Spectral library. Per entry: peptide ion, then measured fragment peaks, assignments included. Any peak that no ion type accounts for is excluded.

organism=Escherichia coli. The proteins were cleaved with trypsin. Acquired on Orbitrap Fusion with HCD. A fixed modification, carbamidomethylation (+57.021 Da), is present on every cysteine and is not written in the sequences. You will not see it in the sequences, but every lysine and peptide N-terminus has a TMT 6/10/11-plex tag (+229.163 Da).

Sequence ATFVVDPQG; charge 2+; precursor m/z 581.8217
185.09 8 DP-CO internal
186.09 12 y2-H2O
187.07 14 y2-NH3
198.12 10 PQ-CO internal
204.10 15 y2
213.09 7 DP internal
215.10 5 VD internal
226.12 42 PQ internal
249.12 2 TF internal
273.22 6 a1
284.12 31 y3-NH3
301.15 53 y3
301.21 17 b1
314.17 2 VVD internal
341.15 4 DPQ internal
374.27 4 a2
384.25 2 b2-H2O
402.26 24 b2
416.18 4 y4
521.33 12 a3
531.32 7 b3-H2O
549.33 73 b3
620.40 17 a4
648.40 90 b4
719.47 5 a5
747.46 30 b5
844.48 2 b6-H2O
862.49 100 b6
Assignment confidence: firm

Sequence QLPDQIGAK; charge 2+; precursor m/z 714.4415
171.11 2 IG internal
213.09 2 PD internal
330.24 21 a1
341.15 9 PDQ internal
358.23 100 b1
376.28 34 y1
443.32 20 a2
447.32 9 y2
454.23 5 LPDQ internal
471.32 61 b2
504.34 43 y3
535.83 4 y8(2+)
617.42 16 y4
683.40 31 b4
705.44 5 prec-H2O(2+)
705.93 13 prec-NH3(2+)
728.46 11 y5-NH3
745.48 29 y5
783.46 3 a5
811.46 15 b5
860.51 7 y6
896.55 3 a6
924.54 9 b6
939.55 3 y7-H2O
957.56 83 y7
981.56 5 b7
1052.60 5 b8
1070.64 20 y8
Assignment confidence: firm